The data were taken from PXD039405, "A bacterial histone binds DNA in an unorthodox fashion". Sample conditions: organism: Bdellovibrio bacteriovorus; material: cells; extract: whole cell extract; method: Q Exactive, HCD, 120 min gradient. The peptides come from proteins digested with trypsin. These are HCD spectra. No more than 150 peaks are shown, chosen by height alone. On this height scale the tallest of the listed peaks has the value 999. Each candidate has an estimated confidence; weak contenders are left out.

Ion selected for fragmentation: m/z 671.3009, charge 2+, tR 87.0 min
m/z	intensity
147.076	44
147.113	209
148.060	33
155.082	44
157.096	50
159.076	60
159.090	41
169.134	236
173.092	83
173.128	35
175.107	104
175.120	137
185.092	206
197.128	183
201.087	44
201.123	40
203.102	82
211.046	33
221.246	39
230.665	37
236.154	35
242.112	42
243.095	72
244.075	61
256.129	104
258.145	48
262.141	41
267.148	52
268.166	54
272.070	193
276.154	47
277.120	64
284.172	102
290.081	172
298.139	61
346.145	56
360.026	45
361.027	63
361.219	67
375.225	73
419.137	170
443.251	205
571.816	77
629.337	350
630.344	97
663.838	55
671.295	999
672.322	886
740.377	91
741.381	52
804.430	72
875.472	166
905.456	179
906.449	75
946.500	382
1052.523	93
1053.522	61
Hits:
* EC(cam)FFEPTFHK (confidence 99%)
Theoretical neutral mass: 1340.5860 Da
Backbone bonds with an ion: 5 of 9
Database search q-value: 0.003
Precursor neutral mass: 1340.587 Da
Order not shown by the fragments: E1-C2, F4-E5, P6-F8
Labelled peaks: 147.113 = y1 | 267.148 = y2-17 | 272.070 = b2-18 | 284.172 = y2 | 290.081 = b2 | 419.137 = b3-18 | 629.337 = y5 | 630.344 = y5 13C | 740.377 = y6-18 | 741.381 = y6-18 13C | 905.456 = y7 | 1052.523 = y8 | 1053.522 = y8 13C
Apparently also in the isolation window: AEPVAAAEQVMVK/2 at m/z 671.85, with 201.087 = b2 | 298.139 = b3 | 804.430 = y7 | 875.472 = y8 | 946.500 = y9